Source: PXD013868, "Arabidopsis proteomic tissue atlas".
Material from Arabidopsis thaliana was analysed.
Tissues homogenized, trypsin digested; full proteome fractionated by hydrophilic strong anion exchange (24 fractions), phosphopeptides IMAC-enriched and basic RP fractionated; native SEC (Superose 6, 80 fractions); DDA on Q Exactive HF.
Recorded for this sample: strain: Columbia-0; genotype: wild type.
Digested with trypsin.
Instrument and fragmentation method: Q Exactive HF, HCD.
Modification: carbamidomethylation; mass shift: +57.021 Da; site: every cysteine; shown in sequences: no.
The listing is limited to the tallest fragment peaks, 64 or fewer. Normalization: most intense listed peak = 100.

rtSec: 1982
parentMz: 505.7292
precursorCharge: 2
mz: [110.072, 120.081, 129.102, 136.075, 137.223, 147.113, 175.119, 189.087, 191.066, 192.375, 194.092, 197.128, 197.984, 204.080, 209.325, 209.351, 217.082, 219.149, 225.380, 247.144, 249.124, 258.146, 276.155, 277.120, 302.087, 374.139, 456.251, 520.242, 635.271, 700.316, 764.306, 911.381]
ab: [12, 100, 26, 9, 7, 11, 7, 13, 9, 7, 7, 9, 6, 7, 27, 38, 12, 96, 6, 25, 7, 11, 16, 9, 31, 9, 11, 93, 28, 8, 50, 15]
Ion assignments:
| m/z | ion |
|---|---|
| 147.113 | y1 +K |
| 276.155 | y2 +E |
| 520.242 | y4 +PM[Oxidation] |
| 635.271 | y5 +D |
| 764.306 | y6 +E |
| 911.381 | y7 +F |
| 247.144 | b2 +VF |
| 129.102 | y1-H2O |
| 258.146 | y2-H2O |
| 700.316 | y6-CH4SO |
| 219.149 | a2 |
| 249.124 | int. FE-CO |
| 277.120 | int. FE |
| 374.139 | int. PM[Oxidation]E |
| 120.081 | immonium F |
Top hit: VFEDPM[Oxidation]EK
Confidence in the match: 99%
Mods: oxidation on M6 | Theoretical neutral mass: 1009.4426 Da | Mass error: +1.2 ppm | Bonds covered: 6 of 7 | Order not fixed by the main ion series: P5-M6